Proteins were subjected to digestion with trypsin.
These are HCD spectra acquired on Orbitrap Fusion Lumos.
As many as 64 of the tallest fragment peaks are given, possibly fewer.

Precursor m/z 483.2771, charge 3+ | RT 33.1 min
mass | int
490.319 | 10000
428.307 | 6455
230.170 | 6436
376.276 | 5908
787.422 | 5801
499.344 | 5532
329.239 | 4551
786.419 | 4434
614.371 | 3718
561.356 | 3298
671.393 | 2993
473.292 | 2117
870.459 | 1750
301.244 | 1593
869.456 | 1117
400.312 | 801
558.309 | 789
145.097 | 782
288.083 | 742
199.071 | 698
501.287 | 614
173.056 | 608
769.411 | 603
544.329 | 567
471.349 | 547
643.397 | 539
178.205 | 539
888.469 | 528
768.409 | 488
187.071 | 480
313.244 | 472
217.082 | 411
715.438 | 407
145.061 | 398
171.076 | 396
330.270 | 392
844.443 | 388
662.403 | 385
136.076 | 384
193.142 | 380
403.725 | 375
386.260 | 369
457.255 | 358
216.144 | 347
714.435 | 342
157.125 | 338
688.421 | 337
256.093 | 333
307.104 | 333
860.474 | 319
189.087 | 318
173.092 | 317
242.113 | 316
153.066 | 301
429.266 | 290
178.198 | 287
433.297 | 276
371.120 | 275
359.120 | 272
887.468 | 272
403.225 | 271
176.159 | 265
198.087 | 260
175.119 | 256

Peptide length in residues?
10 residues in total.

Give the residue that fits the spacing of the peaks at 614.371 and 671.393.
The residue mass of glycine (G) is 57.021, which matches the gap of 57.022.

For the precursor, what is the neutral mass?
M = (m/z − 1.00728) × 3 = 1446.809 Da.

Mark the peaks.
145.061 = int N[+0.9840]G-CO, 145.097 = int TA-CO, 173.056 = int N[+0.9840]G, 173.092 = int TA, 187.071 = int AN[+0.9840], 189.087 = int DT-CO, 199.071 = int DT-H2O, 217.082 = int DT, 230.170 = intact tag, 288.083 = int N[+0.9840]GD, 301.244 = a1, 329.239 = b1, 359.120 = int AN[+0.9840]GD, 376.276 = y1, 400.312 = a2, 428.307 = b2, 471.349 = a3, 473.292 = y2-NH3, 490.319 = y2, 499.344 = b3, 544.329 = y3-NH3, 561.356 = y3, 614.371 = b4, 643.397 = a5, 662.403 = y4, 671.393 = b5, 768.409 = b6-H2O, 786.419 = b6, 869.456 = b7-H2O, 887.468 = b7

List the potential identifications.
[+229.1629]-VVAN[+0.9840]GDTANK[+229.1629]
Posterior probability: 99%

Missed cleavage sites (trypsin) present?
Count: 0.

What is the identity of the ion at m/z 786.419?
The peak at m/z 786.419 is the ion b6, which here means the first 6 residues (VVANGD), charge 1+.

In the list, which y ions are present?
y1, y2, y3 and y4.

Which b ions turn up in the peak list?
b1, b2, b3, b4, b5, b6 and b7.